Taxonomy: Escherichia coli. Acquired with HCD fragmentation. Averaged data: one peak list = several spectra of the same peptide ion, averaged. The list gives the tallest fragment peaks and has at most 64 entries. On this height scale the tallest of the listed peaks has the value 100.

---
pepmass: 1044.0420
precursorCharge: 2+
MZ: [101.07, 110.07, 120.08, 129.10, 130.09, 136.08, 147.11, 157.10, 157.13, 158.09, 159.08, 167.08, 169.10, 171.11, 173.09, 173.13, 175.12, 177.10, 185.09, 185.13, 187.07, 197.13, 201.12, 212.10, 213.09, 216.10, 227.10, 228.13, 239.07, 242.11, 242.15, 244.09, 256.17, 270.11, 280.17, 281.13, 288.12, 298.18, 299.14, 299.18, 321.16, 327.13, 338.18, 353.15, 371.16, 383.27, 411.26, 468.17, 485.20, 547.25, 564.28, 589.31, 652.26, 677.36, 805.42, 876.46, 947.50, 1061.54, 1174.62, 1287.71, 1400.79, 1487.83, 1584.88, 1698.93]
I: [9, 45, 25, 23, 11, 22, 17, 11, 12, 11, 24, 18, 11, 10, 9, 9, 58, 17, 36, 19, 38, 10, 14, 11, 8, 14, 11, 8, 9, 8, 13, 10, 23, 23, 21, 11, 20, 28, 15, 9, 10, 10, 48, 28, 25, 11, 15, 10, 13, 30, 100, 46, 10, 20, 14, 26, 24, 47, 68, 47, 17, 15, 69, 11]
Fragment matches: 101.07: imm Q, 136.08: imm Y, 157.10: int PS-CO, 158.09: y1-NH3, 159.08: a2, 167.08: int PS-H2O, 173.09: int AT, 173.13: int SL-CO, 175.12: y1, 185.09: int PS, 187.07: b2, 201.12: int SL, 212.10: int NP, 216.10: int TN, 227.10: int PE, 228.13: int LN, 242.15: int QI, 270.11: b3-H2O, 280.17: int PSL-H2O, 281.13: int NPS-H2O, 288.12: b3, 298.18: int PSL, 299.14: int NPS, 299.18: int LNA, 321.16: y2-NH3, 338.18: y2, 371.16: b4-H2O, 411.26: int PSLI, 485.20: b5-H2O, 547.25: y4-NH3, 564.28: y4, 677.36: y5, 805.42: y6, 876.46: y7, 947.50: y8, 1061.54: y9, 1174.62: y10, 1287.71: y11, 1400.79: y12, 1487.83: y13, 1584.88: y14, 1698.93: y15
Rank 1: DATTNPSLILNAAQIPEYR (confidence 99%)
Theoretical neutral mass: 2086.0695 Da; Matched intensity: 74%; Bond coverage: 16 of 18; Stretches of unproven order: D1-A2, P16-E17